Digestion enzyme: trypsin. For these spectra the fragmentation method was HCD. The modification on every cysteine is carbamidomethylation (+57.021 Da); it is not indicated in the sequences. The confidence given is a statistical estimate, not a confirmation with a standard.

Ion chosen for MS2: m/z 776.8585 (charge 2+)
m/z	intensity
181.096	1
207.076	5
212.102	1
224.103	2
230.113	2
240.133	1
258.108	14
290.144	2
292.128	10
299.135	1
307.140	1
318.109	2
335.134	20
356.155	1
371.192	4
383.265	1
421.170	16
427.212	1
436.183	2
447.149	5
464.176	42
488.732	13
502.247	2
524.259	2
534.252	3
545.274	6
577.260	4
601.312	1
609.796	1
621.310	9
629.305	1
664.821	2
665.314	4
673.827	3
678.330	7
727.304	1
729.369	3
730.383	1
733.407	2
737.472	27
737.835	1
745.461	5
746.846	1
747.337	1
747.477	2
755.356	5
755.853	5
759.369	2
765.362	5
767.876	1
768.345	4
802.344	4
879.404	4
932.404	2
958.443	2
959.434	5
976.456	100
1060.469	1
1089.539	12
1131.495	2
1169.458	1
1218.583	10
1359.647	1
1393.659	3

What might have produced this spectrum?
(+43.01)-YQELPNSGPPHDR - 99%

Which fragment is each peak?
y9	976.456
b3	464.176
b2	335.134
internal-QE	258.108
y9 2+	488.732
y10	1089.539
y11	1218.583
y5	621.310
y6	678.330
y10 2+	545.274
b1	207.076
y7	765.362
b3-NH3	447.149
y9-NH3	959.434
y8	879.404
b4	577.260
y12-NH3 2+	665.314
internal-QEL	371.192
prec-NH3 2+	768.345
y12 2+	673.827
y4	524.259
b8	932.404
y2	290.144
b2-NH3	318.109
y12-H2O 2+	664.821
y9-H2O	958.443
a3	436.183
internal-QE-CO	230.113
internal-PNSG	356.155
internal-PN	212.102
internal-PNS	299.135
y11 2+	609.796
a2	307.140